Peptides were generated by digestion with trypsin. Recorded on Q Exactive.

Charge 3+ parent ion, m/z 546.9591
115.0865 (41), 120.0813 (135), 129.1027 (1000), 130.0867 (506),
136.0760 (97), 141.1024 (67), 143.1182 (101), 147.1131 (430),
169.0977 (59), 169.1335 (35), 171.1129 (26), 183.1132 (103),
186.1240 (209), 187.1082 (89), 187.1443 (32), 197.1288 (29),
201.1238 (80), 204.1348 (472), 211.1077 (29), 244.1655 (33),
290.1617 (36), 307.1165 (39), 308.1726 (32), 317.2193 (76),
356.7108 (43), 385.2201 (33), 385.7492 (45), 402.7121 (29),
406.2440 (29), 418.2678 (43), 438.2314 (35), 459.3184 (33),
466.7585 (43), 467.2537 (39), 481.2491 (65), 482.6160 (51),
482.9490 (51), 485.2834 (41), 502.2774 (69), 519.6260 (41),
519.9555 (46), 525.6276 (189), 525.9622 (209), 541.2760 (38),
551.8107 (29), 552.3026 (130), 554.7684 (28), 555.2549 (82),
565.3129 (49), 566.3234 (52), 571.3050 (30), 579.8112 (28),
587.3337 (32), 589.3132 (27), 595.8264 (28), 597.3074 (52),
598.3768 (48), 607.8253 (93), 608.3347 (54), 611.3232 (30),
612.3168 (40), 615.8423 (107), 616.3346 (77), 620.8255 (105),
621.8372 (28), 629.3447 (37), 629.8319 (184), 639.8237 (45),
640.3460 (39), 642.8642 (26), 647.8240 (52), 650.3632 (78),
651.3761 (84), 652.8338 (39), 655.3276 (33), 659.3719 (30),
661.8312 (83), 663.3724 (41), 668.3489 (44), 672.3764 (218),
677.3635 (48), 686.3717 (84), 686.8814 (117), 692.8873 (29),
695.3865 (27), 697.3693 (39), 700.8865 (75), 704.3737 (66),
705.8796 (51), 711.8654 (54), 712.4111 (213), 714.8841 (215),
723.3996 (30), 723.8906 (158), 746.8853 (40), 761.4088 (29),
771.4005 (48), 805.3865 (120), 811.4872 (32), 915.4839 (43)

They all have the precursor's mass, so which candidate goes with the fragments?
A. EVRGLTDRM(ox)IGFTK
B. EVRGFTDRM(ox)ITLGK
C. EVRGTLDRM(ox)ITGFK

B fits best.

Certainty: 99%
Fragment assignments:
imm(F) 120.0813
y1-H2O 129.1027
y1-NH3 130.0867
y1 147.1131
y2-H2O 186.1240
y2-NH3 187.1082
a2 201.1238
y2 204.1348
b2-H2O 211.1077
y3 317.2193
b3 385.2201
y4 418.2678
b8^2 481.2491
precursor-CH4SO^3 525.6276
precursor-CH4SO^3 M+1 525.9622
b9^2 554.7684
b5-H2O 571.3050
b5 589.3132
b11^2 661.8312
y12-NH3^2 697.3693
y12^2 705.8796
b13^2 746.8853
b7 805.3865